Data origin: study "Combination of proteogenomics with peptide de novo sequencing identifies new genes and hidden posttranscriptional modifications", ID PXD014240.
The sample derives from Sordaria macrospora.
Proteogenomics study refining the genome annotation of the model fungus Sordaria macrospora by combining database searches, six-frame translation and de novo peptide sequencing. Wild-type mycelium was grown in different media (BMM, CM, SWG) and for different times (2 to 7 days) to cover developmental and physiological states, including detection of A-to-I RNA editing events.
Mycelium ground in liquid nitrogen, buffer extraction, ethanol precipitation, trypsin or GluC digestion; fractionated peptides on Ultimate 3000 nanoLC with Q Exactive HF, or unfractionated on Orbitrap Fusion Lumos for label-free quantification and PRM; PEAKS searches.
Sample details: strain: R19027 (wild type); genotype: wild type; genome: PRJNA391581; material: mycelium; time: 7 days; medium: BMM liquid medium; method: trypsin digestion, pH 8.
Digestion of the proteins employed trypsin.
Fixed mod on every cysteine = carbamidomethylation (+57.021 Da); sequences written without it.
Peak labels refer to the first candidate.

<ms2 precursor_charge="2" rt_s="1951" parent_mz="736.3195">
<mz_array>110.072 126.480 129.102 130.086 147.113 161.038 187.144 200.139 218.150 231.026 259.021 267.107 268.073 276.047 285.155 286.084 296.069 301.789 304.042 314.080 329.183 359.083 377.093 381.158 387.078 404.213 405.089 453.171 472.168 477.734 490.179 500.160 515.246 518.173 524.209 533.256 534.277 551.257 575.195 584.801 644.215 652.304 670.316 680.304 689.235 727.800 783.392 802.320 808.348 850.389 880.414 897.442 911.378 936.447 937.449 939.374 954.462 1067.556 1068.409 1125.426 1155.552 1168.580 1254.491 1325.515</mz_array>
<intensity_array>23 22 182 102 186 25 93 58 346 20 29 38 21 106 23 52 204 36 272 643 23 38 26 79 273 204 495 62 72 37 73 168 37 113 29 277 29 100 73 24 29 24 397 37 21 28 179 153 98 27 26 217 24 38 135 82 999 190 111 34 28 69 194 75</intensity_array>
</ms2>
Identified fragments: nothing assigned
Putative peptide: no reliable match